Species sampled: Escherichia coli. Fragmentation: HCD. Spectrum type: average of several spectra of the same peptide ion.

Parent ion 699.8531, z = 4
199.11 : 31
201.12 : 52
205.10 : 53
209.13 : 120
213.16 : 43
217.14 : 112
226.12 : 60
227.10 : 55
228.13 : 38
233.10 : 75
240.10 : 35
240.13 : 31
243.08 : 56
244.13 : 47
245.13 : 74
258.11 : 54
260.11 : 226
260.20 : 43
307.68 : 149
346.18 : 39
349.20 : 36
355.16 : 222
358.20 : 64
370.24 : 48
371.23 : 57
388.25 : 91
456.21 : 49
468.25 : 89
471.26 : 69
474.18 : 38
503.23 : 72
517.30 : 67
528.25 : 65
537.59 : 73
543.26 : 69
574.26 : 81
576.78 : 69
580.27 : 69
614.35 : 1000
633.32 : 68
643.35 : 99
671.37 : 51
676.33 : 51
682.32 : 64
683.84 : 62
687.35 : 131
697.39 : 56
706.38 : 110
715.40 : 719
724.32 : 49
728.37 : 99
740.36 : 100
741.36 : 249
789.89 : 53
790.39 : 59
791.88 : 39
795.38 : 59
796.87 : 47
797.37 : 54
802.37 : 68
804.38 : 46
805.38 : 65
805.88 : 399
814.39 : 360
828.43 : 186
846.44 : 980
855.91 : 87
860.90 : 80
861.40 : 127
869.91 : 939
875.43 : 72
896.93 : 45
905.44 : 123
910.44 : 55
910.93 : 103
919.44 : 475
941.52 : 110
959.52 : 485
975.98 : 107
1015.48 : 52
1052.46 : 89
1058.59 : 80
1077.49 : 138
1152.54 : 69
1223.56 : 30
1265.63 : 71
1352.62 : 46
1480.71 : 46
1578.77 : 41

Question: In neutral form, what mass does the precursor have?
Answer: With 1.00728 as the proton mass, (m/z − 1.00728) × 4 = 2795.383 Da.

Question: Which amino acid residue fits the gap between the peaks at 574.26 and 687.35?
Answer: The spacing comes out at 113.09. That corresponds to leucine or isoleucine (L/I), residue mass 113.08.

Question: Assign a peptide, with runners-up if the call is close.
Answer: MQKDALN[Deamidated]NVHITDEQVLMTPEQLK (0.90); MQKDALNN[Deamidated]VHITDEQVLMTPEQLK (0.10)
Positional isomers that this scan does not fully resolve.

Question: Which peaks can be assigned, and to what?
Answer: 260.20 (y2), 388.25 (y3), 517.30 (y4), 614.35 (y5), 307.68 (y5++), 715.40 (y6), 358.20 (y6++), 846.44 (y7), 959.52 (y8), 1058.59 (y9), 260.11 (b2), 503.23 (b4), 574.26 (b5), 687.35 (b6), 802.37 (b7), 1015.48 (b9), 1152.54 (b10), 576.78 (b10++), 1265.63 (b11), 633.32 (b11++), 683.84 (b12++), 741.36 (b13++), 805.88 (b14++), 537.59 (b14+++), 869.91 (b15++), 580.27 (b15+++), 919.44 (b16++), 975.98 (b17++), 370.24 (y3-H2O), 371.23 (y3-NH3), 697.39 (y6-H2O), 349.20 (y6-H2O++), 828.43 (y7-H2O), 941.52 (y8-H2O), 471.26 (y8-H2O++), 243.08 (b2-NH3), 796.87 (b14-H2O++), 797.37 (b14-NH3++), 860.90 (b15-H2O++), 861.40 (b15-NH3++), 910.44 (b16-H2O++), 910.93 (b16-NH3++), 199.11 (internal TP), 205.10 (internal MT-CO), 213.16 (internal VL), 217.14 (internal LM-CO), 227.10 (internal PE), 228.13 (internal QV), 233.10 (internal MT), 240.10 (internal EQ-H2O), 244.13 (internal KD), 245.13 (internal LM), 258.11 (internal EQ), 346.18 (internal LMT), 355.16 (internal PEQ), 456.21 (internal TPEQ), 468.25 (internal PEQL), 474.18 (internal TDEQ)

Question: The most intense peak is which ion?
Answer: m/z 614.35: y5, the last 5 residues (PEQLK), charge 1+.

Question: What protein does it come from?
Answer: Phospho-2-dehydro-3-deoxyheptonate aldolase, Tyr-sensitive (aroF, P00888), residues 1 to 24.